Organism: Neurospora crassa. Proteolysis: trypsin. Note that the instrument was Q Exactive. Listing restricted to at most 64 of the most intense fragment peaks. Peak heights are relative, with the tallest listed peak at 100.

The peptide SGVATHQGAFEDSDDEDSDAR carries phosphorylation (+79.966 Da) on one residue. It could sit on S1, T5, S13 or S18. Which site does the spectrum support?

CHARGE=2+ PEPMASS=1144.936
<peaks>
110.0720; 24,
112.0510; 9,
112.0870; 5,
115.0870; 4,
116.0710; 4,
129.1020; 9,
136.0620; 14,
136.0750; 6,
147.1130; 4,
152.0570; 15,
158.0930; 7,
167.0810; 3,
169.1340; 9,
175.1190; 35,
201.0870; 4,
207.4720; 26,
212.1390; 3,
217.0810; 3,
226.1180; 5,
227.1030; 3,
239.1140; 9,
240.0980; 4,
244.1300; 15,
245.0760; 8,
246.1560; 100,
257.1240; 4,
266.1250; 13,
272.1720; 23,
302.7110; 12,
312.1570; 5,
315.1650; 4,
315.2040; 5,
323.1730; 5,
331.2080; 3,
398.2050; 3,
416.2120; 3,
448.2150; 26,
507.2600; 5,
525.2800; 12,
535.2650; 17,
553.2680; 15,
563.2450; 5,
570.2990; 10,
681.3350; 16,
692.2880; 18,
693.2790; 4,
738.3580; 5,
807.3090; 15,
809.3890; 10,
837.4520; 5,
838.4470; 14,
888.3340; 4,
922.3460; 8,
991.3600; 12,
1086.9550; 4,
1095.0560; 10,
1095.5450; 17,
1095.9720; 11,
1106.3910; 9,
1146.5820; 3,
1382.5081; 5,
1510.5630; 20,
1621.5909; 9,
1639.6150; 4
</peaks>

site: S13 | peptide: SGVATHQGAFEDS[Phospho]DDEDSDAR. A fit to y4 at 448.2150, y6 at 692.2880 and y7 at 807.3090 is obtained with S13 and not with S18. Take b6 at 553.2680, b7 at 681.3350 and b9 at 809.3890: this evidence fits S13 and not T5. b3 at 244.1300, b6 at 553.2680 and b7 at 681.3350 can be matched with the modification on S13, but not with it on S1.

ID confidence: 99%
Peaks accounted for: {"imm. H": 110.0720, "imm. R-17": 112.0870, "y1-17": 158.0930, "y1": 175.1190, "ED-28 internal": 217.0810, "b3-18": 226.1180, "TH internal": 239.1140, "b3": 244.1300, "ED internal": 245.0760, "y2": 246.1560, "QGA internal": 257.1240, "HQ internal": 266.1250, "b4": 315.1650, "b5-18": 398.2050, "b5": 416.2120, "y4": 448.2150, "a6": 525.2800, "b6-18": 535.2650, "b6": 553.2680, "y5": 563.2450, "b7": 681.3350, "y6": 692.2880, "b8": 738.3580, "y7": 807.3090, "b9": 809.3890, "y16-98^2": 888.3340, "y8": 922.3460, "y9-98": 991.3600, "y10-98": 1106.3910, "y12-98": 1382.5081, "y14-98": 1510.5630}